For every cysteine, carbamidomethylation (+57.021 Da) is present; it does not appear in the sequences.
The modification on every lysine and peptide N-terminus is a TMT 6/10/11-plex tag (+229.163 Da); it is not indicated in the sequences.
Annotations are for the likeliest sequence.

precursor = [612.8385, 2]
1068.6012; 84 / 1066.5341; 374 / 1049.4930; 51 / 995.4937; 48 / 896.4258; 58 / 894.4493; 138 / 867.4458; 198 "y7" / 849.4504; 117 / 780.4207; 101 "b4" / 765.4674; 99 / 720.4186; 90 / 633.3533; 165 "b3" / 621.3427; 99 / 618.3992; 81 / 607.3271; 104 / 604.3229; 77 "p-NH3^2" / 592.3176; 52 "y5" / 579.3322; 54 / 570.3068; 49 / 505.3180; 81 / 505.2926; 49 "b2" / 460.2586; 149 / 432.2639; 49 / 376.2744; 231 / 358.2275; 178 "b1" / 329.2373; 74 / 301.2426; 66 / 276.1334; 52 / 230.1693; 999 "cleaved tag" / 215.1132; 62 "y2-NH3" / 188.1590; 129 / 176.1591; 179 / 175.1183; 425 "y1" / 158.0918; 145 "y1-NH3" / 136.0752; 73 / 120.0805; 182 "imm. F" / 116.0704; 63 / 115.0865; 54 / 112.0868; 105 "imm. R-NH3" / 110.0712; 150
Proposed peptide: QFQFNVGR (almost certain, 99%)
Molecular formula: C53[13C]4H86N15[15N]O14; Precursor mass error: +0.9 ppm; Explained intensity: 49%; Bond coverage: 5 of 7; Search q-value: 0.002; Observed mass: 1223.662 Da; Order taken from the database: N5-G7

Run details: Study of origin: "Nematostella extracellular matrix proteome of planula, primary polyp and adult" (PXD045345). Sample origin: Nematostella vectensis. Experimental condition: material: decellularized mesoglea (extracellular matrix). The peptides result from digestion with trypsin. MS instrument: Q Exactive.